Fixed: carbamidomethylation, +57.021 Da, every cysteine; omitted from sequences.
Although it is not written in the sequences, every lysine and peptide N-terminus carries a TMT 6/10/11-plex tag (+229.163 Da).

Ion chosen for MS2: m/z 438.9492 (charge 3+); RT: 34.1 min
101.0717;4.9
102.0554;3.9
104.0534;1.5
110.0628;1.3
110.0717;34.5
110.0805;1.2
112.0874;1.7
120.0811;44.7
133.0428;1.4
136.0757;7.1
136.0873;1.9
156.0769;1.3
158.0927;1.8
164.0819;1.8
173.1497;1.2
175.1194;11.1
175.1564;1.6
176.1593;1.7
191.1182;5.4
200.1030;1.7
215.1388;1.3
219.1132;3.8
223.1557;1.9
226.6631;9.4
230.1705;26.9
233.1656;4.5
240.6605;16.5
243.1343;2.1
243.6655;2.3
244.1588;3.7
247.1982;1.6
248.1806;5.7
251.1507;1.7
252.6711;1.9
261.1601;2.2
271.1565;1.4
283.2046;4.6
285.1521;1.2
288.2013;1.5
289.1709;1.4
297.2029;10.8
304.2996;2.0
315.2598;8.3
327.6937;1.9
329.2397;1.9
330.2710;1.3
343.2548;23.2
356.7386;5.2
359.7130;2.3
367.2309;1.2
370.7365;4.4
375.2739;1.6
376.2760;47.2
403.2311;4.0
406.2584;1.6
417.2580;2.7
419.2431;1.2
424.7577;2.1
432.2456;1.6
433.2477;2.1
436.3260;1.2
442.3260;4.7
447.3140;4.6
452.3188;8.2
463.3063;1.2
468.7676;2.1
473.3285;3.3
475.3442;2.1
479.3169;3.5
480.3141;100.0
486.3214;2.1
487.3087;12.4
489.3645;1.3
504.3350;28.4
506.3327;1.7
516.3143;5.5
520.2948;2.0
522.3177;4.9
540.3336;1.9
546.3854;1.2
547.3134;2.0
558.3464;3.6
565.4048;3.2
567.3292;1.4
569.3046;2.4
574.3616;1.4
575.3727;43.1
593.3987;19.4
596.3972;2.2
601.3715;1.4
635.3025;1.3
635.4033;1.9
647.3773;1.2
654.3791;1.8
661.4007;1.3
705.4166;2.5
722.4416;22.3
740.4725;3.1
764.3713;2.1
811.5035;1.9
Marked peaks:
y1: 376.2760
y2: 504.3350
y2 2+: 252.6711
y3: 575.3727
y4: 722.4416
b1: 343.2548
b2: 480.3141
b2 2+: 240.6605
b3: 593.3987
b3 2+: 297.2029
b4: 740.4725
b4 2+: 370.7365
b5: 811.5035
b5 2+: 406.2584
y2-H2O: 486.3214
y2-NH3: 487.3087
y2-NH3 2+: 244.1588
y3-NH3: 558.3464
y4-NH3: 705.4166
a1: 315.2598
a2: 452.3188
a3: 565.4048
internal FA-CO: 191.1182
internal AQ: 200.1030
internal FA: 219.1132
internal HI-CO: 223.1557
internal IF-CO: 233.1656
internal HI: 251.1507
internal IF: 261.1601
Imm-Q: 101.0717
Imm-H: 110.0717
Imm-F: 120.0811
tag ion: 230.1705
Peptide call: IHIFAQK (very high, 99%)
Mods: only the fixed ones | Chemical formula: C57[13C]8H105N13[15N]2O13 | Theoretical neutral mass: 1313.8225 Da | Precursor error: +2.5 ppm | Bonds covered: 6 of 6 | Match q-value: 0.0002 | Protein match: RING-type E3 ubiquitin transferase (Trim27, A0A0G2K8V4) | Position in protein: 277-283 | Protein's organism: Rattus norvegicus

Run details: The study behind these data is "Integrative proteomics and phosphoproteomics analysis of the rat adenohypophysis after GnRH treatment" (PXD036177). Taxon: Rattus norvegicus. Recorded for this sample: material: adenohypophysis; multiplexed conditions: negative control and GnRH (gonadorelin) treated. Proteolysis: trypsin. MS2 spectra: HCD, acquired on Q Exactive HF.